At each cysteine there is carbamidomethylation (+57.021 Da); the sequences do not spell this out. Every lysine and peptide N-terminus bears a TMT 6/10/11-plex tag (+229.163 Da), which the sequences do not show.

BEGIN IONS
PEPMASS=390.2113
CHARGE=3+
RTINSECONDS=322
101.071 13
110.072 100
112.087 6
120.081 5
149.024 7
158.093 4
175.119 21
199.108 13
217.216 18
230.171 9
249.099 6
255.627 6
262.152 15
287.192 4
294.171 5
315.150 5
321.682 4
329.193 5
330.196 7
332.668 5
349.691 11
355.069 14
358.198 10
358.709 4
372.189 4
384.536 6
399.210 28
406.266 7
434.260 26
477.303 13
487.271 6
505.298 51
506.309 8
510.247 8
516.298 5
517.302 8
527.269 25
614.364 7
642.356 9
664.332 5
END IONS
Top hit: GFAHQHSR (99%)
Modifications: only the fixed ones; Molecular formula: C48[13C]4H78N17[15N]O13; Monoisotopic mass: 1167.6100 Da; Bonds covered: 7 of 7; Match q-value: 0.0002; Protein: non-specific serine/threonine protein kinase (Stk25, A0A8I5ZQ80); Species: Rattus norvegicus; Order not shown by the fragments: none
Identified fragments: 175.12 -> y1 +R | 262.15 -> y2 +S | 399.21 -> y3 +H | 527.27 -> y4 +Q | 664.33 -> y5 +H | 332.67 -> y5(2+) | 287.19 -> b1 +G | 434.26 -> b2 +F | 505.30 -> b3 +A | 642.36 -> b4 +H | 321.68 -> b4(2+) | 158.09 -> y1-NH3 | 510.25 -> y4-NH3 | 255.63 -> y4-NH3(2+) | 406.27 -> a2 | 477.30 -> a3 | 614.36 -> a4 | 384.54 -> p-NH3(3+) | 101.07 -> immonium Q | 110.07 -> immonium H | 112.09 -> immonium R-NH3 | 120.08 -> immonium F | 230.17 -> cleaved tag

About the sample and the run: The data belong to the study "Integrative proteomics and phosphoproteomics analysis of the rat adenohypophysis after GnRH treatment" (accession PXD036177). The sample was taken from Rattus norvegicus. Recorded for this sample: material: adenohypophysis; multiplexed conditions: negative control and GnRH (gonadorelin) treated. Digestion protease: trypsin. Spectra from Q Exactive HF, fragmentation method HCD.